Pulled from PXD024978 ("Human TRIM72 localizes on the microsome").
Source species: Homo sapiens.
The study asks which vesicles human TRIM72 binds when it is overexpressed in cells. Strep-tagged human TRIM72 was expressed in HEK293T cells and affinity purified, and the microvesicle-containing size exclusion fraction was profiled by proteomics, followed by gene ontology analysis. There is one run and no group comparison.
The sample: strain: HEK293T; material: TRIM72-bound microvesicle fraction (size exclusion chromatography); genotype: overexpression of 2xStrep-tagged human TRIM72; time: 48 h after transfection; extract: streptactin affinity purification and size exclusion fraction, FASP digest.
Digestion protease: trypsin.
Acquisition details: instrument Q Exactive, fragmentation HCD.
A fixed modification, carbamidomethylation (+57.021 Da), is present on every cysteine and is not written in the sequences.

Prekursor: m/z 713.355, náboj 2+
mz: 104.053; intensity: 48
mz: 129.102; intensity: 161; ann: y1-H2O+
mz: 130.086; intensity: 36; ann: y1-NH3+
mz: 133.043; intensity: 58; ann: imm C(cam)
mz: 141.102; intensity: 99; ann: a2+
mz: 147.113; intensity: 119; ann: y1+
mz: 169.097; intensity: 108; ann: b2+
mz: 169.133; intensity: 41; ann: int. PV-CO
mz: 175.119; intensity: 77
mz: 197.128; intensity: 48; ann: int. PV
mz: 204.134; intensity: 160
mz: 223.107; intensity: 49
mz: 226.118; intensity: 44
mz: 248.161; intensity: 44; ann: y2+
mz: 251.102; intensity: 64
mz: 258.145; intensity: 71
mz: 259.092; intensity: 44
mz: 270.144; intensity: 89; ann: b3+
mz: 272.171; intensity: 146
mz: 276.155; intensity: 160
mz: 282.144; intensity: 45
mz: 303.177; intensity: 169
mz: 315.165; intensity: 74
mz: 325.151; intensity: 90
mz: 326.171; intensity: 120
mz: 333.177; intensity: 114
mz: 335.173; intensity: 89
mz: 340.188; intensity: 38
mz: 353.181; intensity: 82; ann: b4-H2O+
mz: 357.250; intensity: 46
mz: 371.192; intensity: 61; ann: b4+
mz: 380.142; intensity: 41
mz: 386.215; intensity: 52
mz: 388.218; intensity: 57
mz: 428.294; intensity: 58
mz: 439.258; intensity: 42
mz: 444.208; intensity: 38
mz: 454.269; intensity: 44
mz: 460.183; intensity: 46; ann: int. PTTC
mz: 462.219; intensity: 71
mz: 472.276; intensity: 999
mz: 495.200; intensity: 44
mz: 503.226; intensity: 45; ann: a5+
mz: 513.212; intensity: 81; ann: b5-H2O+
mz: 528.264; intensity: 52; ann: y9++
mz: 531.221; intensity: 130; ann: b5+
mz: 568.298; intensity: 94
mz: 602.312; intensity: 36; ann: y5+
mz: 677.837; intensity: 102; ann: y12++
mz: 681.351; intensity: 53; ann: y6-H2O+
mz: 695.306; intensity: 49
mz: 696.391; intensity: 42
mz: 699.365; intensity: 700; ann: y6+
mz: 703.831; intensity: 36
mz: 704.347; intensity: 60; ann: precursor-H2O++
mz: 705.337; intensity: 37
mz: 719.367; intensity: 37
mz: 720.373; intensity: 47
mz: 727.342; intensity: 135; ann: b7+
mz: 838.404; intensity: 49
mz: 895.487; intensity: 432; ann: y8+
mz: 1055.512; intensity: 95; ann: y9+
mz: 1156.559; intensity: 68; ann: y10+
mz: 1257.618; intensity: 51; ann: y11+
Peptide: APTTCPVPPEQTK (prob. 99%)
Modifications: only the fixed ones; Chemical formula: C61H100N16O21S; Share of listed intensity explained: 47%; Cleavages seen: 9 of 12; Protein: Serine/threonine-protein kinase MRCK alpha (CDC42BPA, Q5VT25); Neutral mass: 1424.695 Da; Residues whose order the peaks leave open: P6-V7, P9-Q11